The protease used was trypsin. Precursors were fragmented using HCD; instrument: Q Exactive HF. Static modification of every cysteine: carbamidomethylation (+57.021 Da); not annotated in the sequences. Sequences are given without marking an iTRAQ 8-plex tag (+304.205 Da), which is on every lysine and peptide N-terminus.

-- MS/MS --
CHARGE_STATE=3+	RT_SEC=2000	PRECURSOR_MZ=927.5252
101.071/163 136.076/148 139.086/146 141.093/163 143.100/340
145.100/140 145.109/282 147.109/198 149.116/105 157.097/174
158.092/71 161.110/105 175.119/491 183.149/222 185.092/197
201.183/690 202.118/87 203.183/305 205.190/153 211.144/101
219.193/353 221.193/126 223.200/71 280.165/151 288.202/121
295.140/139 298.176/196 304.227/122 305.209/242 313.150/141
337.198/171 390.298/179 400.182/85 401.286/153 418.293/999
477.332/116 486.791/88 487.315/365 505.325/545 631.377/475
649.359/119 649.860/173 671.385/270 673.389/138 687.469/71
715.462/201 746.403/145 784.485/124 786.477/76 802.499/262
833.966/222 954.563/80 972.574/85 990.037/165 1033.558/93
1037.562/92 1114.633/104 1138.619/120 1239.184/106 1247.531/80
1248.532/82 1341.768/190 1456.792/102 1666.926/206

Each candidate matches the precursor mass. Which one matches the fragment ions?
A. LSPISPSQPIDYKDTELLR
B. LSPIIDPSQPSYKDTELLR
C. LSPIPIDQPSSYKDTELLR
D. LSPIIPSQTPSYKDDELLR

Answer: A

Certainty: 0.99
Annotated peaks: y1+ 175.119, y2+ 288.202, y3+ 401.286, y5+ 631.377, y6+ 746.403, y8+ 1341.768, y8++ 671.385, y9+ 1456.792, y11+ 1666.926, y11++ 833.966, y14++ 990.037, y15++ 1033.558, y17++ 1138.619, b1+ 418.293, b2+ 505.325, b4+ 715.462, b5+ 802.499, b8+ 1114.633, y1-NH3+ 158.092, b2-H2O+ 487.315, b5-H2O+ 784.485, a1+ 390.298, a2+ 477.332, a4+ 687.469, int SP-CO 157.097, int PI-CO 183.149, int SP 185.092, int PI 211.144, int SPI-H2O 280.165, int PSQ-H2O 295.140, int SPI 298.176, int PSQ 313.150, int SPSQ 400.182, imm. Q 101.071, imm. Y 136.076, tag ion 305.209